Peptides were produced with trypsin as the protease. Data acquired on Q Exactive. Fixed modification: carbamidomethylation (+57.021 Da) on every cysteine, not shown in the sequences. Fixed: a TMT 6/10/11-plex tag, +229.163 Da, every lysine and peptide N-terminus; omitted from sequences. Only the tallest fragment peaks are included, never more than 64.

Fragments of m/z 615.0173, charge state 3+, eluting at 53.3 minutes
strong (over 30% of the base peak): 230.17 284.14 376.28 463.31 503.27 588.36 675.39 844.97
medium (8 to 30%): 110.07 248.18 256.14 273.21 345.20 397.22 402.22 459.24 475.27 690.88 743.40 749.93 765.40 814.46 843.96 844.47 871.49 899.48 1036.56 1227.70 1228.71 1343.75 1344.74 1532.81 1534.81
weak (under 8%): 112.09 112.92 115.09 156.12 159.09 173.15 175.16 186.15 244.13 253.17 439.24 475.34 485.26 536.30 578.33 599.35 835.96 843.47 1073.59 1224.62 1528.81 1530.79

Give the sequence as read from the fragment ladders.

At charge 3+, a precursor m/z of 615.0173 gives a neutral mass of 1842.030 Da.

y ions read from the C-terminal end; the starting point is water plus a proton (19.018):
y1 376.28: +357.26 = K(+229.16)
y2 463.31: +87.03 = S
y3 578.33: +115.02 = D
y4 675.39: +97.06 = P
y? 1227.70: +552.31 = residues not identified by this step
Delta mass, final y ion to intact peptide (MH+): 615.34 = residues not identified by this step

From a start of one proton (1.007), the b ions read from the N-terminal end:
b1 345.20: +344.19 = D with the terminal +229.16
b2 402.22: +57.02 = G
b3 503.27: +101.05 = T
b? 899.48: +396.21 = residues not identified by this step

From b 503.27, y 1227.70 and the neutral mass: 113.07 = L/I
From b 899.48, y 1227.70 and the neutral mass: 283.14 = maybe P + W; order not shown
From b 899.48, y 675.39 and the neutral mass: 269.17 = maybe L/I + R; order not shown

Combined: DGTL{283.14}{269.17}PDSK. These steps give only the mass of each gap. Each L may be isoleucine.

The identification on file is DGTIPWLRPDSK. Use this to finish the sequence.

The gap of 283.14 is PW, calculated 283.132.
The gap of 269.17 is LR, calculated 269.185.
Whole peptide: calculated 1842.041 Da, measured 1842.030.

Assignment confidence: very high, 99%
Assigned peaks: immonium R-NH3 at 112.09; immonium W at 159.09; cleaved tag at 230.17; internal PW-CO at 256.14; internal PW at 284.14; b1 at 345.20; y1 at 376.28; internal IPW at 397.22; b2 at 402.22; y2 at 463.31; a3 at 475.27; b3-H2O at 485.26; b3 at 503.27; y3 at 578.33; y4 at 675.39; b10^2 at 690.88; y11^2 at 749.93; internal PWLRPD at 765.40; y5-NH3 at 814.46; a6 at 871.49; b6 at 899.48; y8 at 1227.70